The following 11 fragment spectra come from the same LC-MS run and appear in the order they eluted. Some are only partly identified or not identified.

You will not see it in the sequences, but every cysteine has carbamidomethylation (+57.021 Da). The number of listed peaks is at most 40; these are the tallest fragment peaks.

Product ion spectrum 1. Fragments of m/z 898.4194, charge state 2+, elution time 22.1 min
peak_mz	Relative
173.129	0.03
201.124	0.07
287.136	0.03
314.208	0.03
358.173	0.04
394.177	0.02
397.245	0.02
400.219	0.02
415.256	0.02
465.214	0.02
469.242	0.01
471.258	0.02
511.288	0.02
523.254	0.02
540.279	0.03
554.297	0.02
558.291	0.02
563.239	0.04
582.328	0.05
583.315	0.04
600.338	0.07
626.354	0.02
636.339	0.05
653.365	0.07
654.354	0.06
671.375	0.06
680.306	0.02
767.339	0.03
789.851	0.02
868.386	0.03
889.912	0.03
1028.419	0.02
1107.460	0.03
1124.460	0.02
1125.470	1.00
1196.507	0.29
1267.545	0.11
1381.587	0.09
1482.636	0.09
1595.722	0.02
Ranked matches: no confident match

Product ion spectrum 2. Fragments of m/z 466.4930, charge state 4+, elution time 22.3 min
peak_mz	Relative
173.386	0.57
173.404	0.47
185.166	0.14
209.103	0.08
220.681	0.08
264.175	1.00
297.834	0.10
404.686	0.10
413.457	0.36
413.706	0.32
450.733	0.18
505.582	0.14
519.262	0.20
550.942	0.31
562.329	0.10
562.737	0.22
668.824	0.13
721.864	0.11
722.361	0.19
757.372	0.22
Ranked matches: not identified

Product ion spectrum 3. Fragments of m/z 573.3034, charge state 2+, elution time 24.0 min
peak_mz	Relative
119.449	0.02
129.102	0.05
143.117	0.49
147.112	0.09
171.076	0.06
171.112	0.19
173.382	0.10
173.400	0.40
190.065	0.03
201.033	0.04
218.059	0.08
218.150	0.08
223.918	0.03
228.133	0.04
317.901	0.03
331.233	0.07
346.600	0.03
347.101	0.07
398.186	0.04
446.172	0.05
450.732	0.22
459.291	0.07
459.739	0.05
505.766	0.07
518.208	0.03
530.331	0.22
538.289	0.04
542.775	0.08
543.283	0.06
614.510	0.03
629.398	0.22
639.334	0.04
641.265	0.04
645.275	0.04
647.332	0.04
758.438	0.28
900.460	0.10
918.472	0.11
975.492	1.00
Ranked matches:
- AVGCEVAQIAK (confidence 0.99)
Monoisotopic mass: 1144.5910 Da
Mass error: +1.0 ppm
Protein: YbaK / prolyl-tRNA synthetases associated domain protein (FEAC_05350, A0A0D8FXB9)
Order not fixed by the main ion series: A1-V2
Fragment ions: y1 at 147.112; y2 at 218.150; y3 at 331.233; y4 at 459.291; y5 at 530.331; y6 at 629.398; y7 at 758.438; y8 at 918.472; y8++ at 459.739; y9 at 975.492; b2 at 171.112; b3 at 228.133; y1-H2O at 129.102; y8-H2O at 900.460; y8-H2O++ at 450.732; a2 at 143.117; internal-GC-CO at 190.065; internal-GC at 218.059; internal-GCE at 347.101; internal-VGCE at 446.172

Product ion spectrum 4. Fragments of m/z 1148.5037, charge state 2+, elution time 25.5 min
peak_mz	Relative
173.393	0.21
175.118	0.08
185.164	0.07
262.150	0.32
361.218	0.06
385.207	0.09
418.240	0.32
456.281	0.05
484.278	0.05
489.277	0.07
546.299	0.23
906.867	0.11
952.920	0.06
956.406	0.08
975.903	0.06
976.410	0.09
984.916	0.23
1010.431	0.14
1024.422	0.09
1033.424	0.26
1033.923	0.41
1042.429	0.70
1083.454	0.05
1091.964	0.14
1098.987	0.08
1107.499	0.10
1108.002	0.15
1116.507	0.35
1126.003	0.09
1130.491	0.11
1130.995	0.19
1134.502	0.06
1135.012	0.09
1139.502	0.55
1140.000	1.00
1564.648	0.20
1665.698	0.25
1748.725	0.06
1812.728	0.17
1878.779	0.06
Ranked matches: no peptide assigned

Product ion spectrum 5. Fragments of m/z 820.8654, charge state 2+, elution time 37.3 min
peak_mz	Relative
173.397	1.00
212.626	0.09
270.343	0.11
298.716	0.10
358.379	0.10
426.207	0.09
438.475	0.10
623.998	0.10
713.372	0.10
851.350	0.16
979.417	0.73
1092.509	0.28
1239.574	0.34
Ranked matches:
- DSAGAFLGASMDDIDR (confidence 0.90)
Monoisotopic mass: 1639.7148 Da
Mass error: +0.9 ppm
Protein: Type I phosphodiesterase / nucleotide pyrophosphatase (FEAC_21070, A0A0D8FS77)
Order not fixed by the main ion series: D1-A5, G8-A9, S10-R16
Fragment ions: y7 at 851.350; y9 at 979.417; y10 at 1092.509; y11 at 1239.574

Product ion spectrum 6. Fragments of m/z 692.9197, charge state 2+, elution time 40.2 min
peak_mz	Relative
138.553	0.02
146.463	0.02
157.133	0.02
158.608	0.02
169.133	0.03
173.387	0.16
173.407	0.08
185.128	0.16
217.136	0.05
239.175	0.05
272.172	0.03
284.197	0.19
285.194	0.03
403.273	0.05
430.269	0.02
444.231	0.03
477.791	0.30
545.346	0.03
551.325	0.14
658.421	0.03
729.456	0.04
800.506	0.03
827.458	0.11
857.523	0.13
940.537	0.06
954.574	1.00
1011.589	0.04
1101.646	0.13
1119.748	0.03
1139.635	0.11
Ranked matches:
- IAVFPGAALTVGIR (confidence 0.99)
Monoisotopic mass: 1383.8238 Da
Mass error: +0.7 ppm
Protein: Bifunctional purine biosynthesis protein PurH (purH, A0A0D8FSY9)
Order not fixed by the main ion series: I1-A2, T10-R14
Fragment ions: y5 at 545.346; y6 at 658.421; y7 at 729.456; y8 at 800.506; y9 at 857.523; y10 at 954.574; y10++ at 477.791; y11 at 1101.646; y11++ at 551.325; b2 at 185.128; b3 at 284.197; a2 at 157.133

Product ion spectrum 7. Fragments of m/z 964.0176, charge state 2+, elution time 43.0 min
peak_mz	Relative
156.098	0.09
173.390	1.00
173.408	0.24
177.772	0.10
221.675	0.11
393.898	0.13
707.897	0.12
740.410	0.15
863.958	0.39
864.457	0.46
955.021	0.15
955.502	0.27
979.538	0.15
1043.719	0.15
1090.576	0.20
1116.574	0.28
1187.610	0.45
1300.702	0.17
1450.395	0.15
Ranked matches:
- LSPSELIAHFNETISLR (confidence 0.90)
Monoisotopic mass: 1926.0211 Da
Mass error: -0.2 ppm
Protein: Uncharacterized protein (FEAC_13850, A0A0D8FUC5)
Order not fixed by the main ion series: L1-S2, P3-L6, H9-R17
Fragment ions: y9 at 1116.574; y10 at 1187.610; y11 at 1300.702; y15++ at 863.958; b7 at 740.410; p-H2O++ at 955.021; p-NH3++ at 955.502; y15++ isotope at 864.457

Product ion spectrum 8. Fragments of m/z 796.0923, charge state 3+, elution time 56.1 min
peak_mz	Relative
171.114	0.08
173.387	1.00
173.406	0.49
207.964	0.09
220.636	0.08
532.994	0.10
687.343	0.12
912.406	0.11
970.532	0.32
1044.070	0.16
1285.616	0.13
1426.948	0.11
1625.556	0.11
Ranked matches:
- GLEFPIVFVVGLEEGIFPHMR (confidence 0.90)
Monoisotopic mass: 2385.2555 Da
Mass error: -0.2 ppm
Protein: ATP-dependent DNA helicase UvrD1 (pcrA, A0A0D8FX22)
Order not fixed by the main ion series: G1-L2, P5-I16, F17-R21
Fragment ions: y5 at 687.343; y17++ at 970.532; y18++ at 1044.070; b2 at 171.114

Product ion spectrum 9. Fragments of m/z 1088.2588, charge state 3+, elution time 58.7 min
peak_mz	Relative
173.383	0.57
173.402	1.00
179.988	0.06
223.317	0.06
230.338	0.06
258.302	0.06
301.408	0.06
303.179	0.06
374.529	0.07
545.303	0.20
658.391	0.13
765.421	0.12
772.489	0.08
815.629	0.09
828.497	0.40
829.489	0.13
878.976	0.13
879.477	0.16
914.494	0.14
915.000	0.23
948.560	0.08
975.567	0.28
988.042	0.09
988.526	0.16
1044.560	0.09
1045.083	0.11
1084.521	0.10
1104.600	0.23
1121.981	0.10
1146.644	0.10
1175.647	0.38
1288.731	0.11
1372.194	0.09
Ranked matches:
- LTVVFALSPEKLDDVEAFLAEFGLIELQR (confidence 0.90)
Monoisotopic mass: 3261.7537 Da
Mass error: +0.3 ppm
Protein: Acetolactate synthase small subunit (ilvH, A0A0D8FWZ6)
Order not fixed by the main ion series: L1-E16, G23-L24, E26-L27, Q28-R29
Fragment ions: y2 at 303.179; y4 at 545.303; y5 at 658.391; y7 at 828.497; y8 at 975.567; y9 at 1104.600; y10 at 1175.647; y11 at 1288.731; b16++ at 878.976; b17++ at 914.494; b16++ isotope at 879.477; b17++ isotope at 915.000

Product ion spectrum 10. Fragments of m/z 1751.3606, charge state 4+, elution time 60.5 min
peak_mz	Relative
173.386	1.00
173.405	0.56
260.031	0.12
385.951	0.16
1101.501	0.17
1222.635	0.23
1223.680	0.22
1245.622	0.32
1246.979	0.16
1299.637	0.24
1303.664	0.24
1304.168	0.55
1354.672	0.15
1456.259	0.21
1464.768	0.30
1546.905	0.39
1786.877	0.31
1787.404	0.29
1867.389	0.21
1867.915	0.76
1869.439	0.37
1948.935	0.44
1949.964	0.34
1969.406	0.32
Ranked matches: not identified

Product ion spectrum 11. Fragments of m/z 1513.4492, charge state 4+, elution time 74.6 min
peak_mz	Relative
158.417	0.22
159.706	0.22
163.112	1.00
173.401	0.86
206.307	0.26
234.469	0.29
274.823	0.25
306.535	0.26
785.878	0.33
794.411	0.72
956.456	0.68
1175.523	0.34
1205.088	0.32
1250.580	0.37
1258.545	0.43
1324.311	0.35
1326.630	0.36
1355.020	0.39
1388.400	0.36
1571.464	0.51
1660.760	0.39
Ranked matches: unknown

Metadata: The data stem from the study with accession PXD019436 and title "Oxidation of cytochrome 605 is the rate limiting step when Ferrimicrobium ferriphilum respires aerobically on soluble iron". Organism: Ferrimicrobium acidiphilum DSM 19497. The peptides come from proteins digested with trypsin. Measured on Orbitrap Fusion (HCD).